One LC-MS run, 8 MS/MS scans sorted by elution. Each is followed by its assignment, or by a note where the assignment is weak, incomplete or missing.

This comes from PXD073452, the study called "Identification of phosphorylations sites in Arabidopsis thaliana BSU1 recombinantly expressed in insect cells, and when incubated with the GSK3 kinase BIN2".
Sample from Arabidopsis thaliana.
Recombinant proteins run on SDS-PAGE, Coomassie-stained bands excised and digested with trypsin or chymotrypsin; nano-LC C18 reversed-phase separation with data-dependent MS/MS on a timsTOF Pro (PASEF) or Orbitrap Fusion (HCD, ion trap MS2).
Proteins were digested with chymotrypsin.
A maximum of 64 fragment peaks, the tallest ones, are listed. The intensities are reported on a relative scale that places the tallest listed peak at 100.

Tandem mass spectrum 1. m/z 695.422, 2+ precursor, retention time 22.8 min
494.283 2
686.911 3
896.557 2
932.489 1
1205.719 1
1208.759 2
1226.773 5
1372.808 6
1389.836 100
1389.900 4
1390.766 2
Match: AIKKVLQDRRY (90%)
Modified residues: none
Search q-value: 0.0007
Neutral mass: 1388.829 Da
Ions assigned: prec+ = 1389.836 | prec-NH3++ = 686.911 | y3+ = 494.283 | b10+ = 1208.759 | b8+ = 896.557 | y9+ = 1205.719 | y7-NH3+ = 932.489

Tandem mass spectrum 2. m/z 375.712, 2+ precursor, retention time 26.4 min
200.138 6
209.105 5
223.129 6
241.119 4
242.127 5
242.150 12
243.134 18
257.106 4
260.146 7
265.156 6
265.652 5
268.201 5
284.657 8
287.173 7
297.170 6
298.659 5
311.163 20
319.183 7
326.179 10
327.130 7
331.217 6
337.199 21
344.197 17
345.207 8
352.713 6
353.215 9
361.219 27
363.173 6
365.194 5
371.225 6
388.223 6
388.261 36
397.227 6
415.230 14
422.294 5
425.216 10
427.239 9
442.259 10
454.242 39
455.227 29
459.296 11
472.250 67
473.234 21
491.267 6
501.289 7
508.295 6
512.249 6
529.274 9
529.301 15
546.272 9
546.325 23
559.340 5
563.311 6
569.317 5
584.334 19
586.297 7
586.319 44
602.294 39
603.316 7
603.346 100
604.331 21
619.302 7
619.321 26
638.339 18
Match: FGSAKQL (99%)
Modified residues: none
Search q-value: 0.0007
Neutral mass: 749.409 Da
Ions assigned: y6+ = 603.346 | y6-NH3+ = 586.319 | b6-NH3+ = 602.294 | y3+ = 388.261 | b6+ = 619.321 | y5+ = 546.325 | y2-NH3+ = 243.134 | internal GSAK = 344.197 | y5-NH3+ = 529.301 | internal SAKQ = 415.230 | y2-H2O+ = 242.150 | y4+ = 459.296 | y4-NH3+ = 442.259 | internal SAK = 287.173 | b5+ = 491.267 | y5-NH3++ = 265.156 | y3-NH3+ = 371.225 | b4+ = 363.173

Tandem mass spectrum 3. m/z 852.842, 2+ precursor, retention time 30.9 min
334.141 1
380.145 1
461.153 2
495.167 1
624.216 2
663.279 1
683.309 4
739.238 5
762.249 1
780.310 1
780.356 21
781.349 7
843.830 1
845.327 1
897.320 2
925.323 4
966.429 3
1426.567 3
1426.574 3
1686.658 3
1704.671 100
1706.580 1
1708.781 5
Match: YDTDEDWPGPRC(cam)GH (99%)
Modified residues: carbamidomethylation on C12
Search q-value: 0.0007
Neutral mass: 1703.669 Da
Ions assigned: prec+ = 1704.671 | y7+ = 780.356 | b6+ = 739.238 | y6+ = 683.309 | b7+ = 925.323 | y12+ = 1426.574 | y8+ = 966.429 | a7+ = 897.320 | internal DTDE = 461.153 | b5+ = 624.216 | b4+ = 495.167 | prec-H2O++ = 843.830 | y11++ = 663.279 | b3+ = 380.145

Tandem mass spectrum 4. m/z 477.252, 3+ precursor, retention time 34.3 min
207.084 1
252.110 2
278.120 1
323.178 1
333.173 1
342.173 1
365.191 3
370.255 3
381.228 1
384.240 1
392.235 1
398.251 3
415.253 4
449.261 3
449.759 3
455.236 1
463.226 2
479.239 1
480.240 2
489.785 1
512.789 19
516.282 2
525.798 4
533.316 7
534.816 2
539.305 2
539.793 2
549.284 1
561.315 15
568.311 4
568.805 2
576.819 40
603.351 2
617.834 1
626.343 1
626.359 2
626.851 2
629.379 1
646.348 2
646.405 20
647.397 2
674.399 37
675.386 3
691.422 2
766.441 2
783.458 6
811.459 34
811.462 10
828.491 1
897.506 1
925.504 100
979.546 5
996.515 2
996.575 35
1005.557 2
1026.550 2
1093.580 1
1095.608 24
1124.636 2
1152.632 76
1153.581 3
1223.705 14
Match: RGLAYIHNVAGVC(cam) (99%)
Modified residues: carbamidomethylation on C13
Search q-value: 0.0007
Neutral mass: 1428.734 Da
Ions assigned: b8+ = 925.504 | b11+ = 1152.632 | b11++ = 576.819 | b6+ = 674.399 | b7+ = 811.459 | b10+ = 1095.608 | a6+ = 646.405 | b9++ = 512.789 | b5+ = 561.315 | b11-NH3++ = 568.311 | internal IHN = 365.191 | a4+ = 370.255 | b4+ = 398.251 | b10-NH3++ = 539.793 | internal HN = 252.110 | a11+ = 1124.636 | b12++ = 626.359 | b10-H2O++ = 539.305 | b12-NH3++ = 617.834 | a8+ = 897.506 | y2+ = 278.120 | b4-NH3+ = 381.228

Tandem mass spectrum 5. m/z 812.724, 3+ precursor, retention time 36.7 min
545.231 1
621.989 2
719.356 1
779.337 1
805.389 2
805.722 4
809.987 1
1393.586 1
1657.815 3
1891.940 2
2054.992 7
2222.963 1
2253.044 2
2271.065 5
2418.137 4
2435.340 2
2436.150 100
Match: VLGTPTREEIRC(cam)MNPHYTDF (60%); anything else (40%)
Neutral mass: 2435.150 Da
Ions assigned: prec+ = 2436.150 | b17+ = 2054.992 | b19+ = 2271.065 | b14+ = 1657.815 | b19-H2O+ = 2253.044 | b16+ = 1891.940 | y6+ = 779.337

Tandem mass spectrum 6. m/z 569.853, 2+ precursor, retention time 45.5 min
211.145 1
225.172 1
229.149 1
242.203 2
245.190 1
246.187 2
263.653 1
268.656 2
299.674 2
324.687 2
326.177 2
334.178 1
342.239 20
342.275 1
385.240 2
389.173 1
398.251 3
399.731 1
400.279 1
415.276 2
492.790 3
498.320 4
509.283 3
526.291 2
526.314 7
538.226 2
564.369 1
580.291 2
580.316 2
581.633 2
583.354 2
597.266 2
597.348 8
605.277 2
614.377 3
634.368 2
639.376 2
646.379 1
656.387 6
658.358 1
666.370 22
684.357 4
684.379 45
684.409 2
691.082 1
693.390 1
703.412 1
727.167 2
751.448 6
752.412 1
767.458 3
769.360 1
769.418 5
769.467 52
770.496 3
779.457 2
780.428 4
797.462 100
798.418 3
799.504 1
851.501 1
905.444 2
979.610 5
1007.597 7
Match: RLQQASLPLL (99%)
Modified residues: none
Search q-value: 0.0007
Neutral mass: 1137.691 Da
Ions assigned: b7+ = 797.462 | a7+ = 769.467 | b6+ = 684.379 | b6-H2O+ = 666.370 | y3+ = 342.239 | b5+ = 597.348 | b9+ = 1007.597 | b4+ = 526.314 | a6+ = 656.387 | a9+ = 979.610 | b4-NH3+ = 509.283 | b3+ = 398.251 | b5-NH3+ = 580.316 | b7-H2O+ = 779.457 | b6-NH3++ = 334.178 | y8-H2O+ = 851.501 | internal LP = 211.145

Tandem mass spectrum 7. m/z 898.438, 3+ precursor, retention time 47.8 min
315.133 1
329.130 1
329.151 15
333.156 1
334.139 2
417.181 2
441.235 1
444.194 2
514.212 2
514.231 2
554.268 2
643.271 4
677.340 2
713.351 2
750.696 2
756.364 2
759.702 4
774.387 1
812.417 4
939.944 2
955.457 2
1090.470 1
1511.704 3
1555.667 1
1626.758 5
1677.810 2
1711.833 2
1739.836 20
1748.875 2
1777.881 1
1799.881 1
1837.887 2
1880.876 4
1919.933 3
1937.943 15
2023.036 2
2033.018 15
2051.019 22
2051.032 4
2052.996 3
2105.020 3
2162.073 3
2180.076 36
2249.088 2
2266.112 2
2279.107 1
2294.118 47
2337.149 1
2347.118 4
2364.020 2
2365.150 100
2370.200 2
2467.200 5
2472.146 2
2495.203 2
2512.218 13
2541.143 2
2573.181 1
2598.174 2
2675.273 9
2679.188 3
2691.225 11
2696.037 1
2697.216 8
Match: STSEIAMDRLAEAHNLPTIENAFY (90%)
Modified residues: none
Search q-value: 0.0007
Neutral mass: 2692.292 Da
Ions assigned: b22+ = 2365.150 | b21+ = 2294.118 | b20+ = 2180.076 | b19+ = 2051.019 | b16+ = 1739.836 | b18+ = 1937.943 | y2+ = 329.151 | b19-H2O+ = 2033.018 | b23+ = 2512.218 | b15+ = 1626.758 | y5+ = 643.271 | b20-H2O+ = 2162.073 | b18-H2O+ = 1919.933 | y18+ = 2105.020 | y4+ = 514.231 | b23-NH3+ = 2495.203 | a19+ = 2023.036 | y6+ = 756.364 | a21+ = 2266.112 | a22+ = 2337.149 | internal PTIE = 441.235 | internal NAF = 333.156 | internal ENA = 315.133

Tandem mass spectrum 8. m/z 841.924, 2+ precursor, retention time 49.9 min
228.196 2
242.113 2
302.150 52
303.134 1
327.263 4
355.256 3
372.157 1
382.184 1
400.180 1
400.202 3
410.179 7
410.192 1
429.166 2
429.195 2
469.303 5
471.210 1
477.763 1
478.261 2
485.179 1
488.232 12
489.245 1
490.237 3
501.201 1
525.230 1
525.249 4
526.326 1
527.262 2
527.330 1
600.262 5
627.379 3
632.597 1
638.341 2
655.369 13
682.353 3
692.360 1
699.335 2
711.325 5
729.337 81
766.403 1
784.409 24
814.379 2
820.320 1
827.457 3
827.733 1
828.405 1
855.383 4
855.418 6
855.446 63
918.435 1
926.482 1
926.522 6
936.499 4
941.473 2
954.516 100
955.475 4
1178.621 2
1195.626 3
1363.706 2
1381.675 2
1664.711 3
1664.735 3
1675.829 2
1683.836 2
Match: RIVNGEDAVPGSWPW (90%)
Modified residues: none
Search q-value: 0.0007
Neutral mass: 1681.833 Da
Ions assigned: b9+ = 954.516 | y6+ = 729.337 | y2+ = 302.150 | b7+ = 784.409 | y3+ = 488.232 | b8+ = 855.418 | y6-H2O+ = 711.325 | b9-H2O+ = 936.499 | internal PGSWP = 525.249 | b13-H2O++ = 682.353 | b12+ = 1195.626 | b13+ = 1381.675 | internal PGS = 242.113 | y7+ = 828.405 | b9++ = 477.763